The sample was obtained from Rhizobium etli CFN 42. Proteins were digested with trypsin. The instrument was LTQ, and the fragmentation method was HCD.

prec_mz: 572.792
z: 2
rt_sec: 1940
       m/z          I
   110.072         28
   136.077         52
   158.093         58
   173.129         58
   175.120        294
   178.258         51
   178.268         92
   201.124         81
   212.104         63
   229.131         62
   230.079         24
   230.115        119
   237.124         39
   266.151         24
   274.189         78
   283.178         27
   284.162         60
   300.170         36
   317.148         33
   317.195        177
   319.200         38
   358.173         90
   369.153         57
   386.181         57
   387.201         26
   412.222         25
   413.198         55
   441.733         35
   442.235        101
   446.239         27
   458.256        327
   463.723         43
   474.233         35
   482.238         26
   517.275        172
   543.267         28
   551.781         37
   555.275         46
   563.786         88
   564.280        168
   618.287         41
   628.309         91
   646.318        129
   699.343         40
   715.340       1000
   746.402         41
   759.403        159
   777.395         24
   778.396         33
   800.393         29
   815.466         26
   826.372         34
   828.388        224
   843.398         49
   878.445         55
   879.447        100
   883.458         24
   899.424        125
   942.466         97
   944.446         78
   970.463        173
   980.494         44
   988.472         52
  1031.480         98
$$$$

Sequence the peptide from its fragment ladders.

The precursor's neutral mass is 1143.569 Da, given m/z 572.792 and charge 2+.

We read the y series from the C-terminus, starting from water plus a proton (19.018):
y1 175.120: +156.102 = R
y3 317.195: +142.075 = maybe A + A
y4 446.239: +129.044 = E
y5 517.275: +71.036 = A
y6 646.318: +129.043 = E
y7 759.403: +113.085 = L/I
What remains between the final y ion and the whole peptide (MH+)? 385.17 = an unread stretch

b ladder as read from the N-terminus, with a proton (1.007) as the base:
b? 230.079: +229.072 = maybe D + N; order not shown
b? 386.181: +156.102 = R
b? 628.309: +242.128 = maybe E + L/I, or K + N; order not shown
b? 699.343: +71.034 = A
b? 828.388: +129.045 = E
b? 899.424: +71.036 = A
b? 970.463: +71.039 = A
From the last b ion to the whole peptide (MH+, less water): 156.10 = R

These singly charged ions give only part of the sequence: (229.072 Da)RLEAEAAR. L = Leu or Ile.

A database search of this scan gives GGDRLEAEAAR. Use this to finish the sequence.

229.072: GGD, 229.070 by calculation
Calculated mass 1143.563 Da; observed 1143.569 Da.

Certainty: confident, 99%
Ions assigned: 158.093 y1-NH3, 175.120 y1, 229.131 y2-NH3, 230.079 b3, 300.170 y3-NH3, 317.195 y3, 369.153 b4-NH3, 386.181 b4, 446.239 y4, 458.256 y8++, 482.238 b5-NH3, 517.275 y5, 563.786 prec-H2O++, 564.280 prec-NH3++, 628.309 b6, 646.318 y6, 699.343 b7, 759.403 y7, 800.393 a8, 828.388 b8, 899.424 b9, 942.466 a10, 970.463 b10